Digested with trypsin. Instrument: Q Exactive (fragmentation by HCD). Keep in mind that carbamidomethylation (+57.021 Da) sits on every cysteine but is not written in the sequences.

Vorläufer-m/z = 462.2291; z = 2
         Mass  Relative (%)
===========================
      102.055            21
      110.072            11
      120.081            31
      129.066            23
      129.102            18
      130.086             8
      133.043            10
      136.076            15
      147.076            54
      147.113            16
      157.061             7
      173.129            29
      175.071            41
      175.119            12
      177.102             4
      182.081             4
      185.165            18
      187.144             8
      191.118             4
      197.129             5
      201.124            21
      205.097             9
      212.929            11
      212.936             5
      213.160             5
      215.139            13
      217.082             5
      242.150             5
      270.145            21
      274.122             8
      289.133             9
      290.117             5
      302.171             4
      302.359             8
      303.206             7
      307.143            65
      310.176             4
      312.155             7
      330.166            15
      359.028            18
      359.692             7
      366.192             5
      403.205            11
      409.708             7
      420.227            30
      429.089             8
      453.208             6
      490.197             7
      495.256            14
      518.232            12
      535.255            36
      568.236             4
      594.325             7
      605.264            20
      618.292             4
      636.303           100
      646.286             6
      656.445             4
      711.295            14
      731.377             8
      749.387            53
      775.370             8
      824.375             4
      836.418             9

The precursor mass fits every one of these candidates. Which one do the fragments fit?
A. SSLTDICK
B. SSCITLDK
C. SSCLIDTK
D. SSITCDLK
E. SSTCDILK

Option A: SSLTDICK.

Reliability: 0.99
Assignments: [(129.102, "y_1-H2O"), (130.086, "y_1-NH3"), (133.043, "imm(C(cam))"), (147.076, "a_2"), (147.113, "y_1"), (157.061, "b_2-H2O"), (173.129, "int. SL-CO"), (175.071, "b_2"), (187.144, "int. LT-CO"), (197.129, "int. LT-H2O"), (201.124, "int. SL"), (215.139, "int. LT"), (217.082, "int. TD"), (270.145, "b_3-H2O"), (274.122, "int. IC"), (289.133, "y_2-H2O"), (290.117, "y_2-NH3"), (302.171, "int. SLT"), (307.143, "y_2"), (312.155, "int. LTD-H2O"), (330.166, "int. LTD"), (366.192, "y_6-H2O²⁺"), (403.205, "y_3-NH3"), (409.708, "y_7-H2O²⁺"), (420.227, "y_3"), (490.197, "int. TDIC"), (518.232, "y_4-NH3"), (535.255, "y_4"), (618.292, "y_5-H2O"), (636.303, "y_5"), (731.377, "y_6-H2O"), (749.387, "y_6"), (836.418, "y_7")]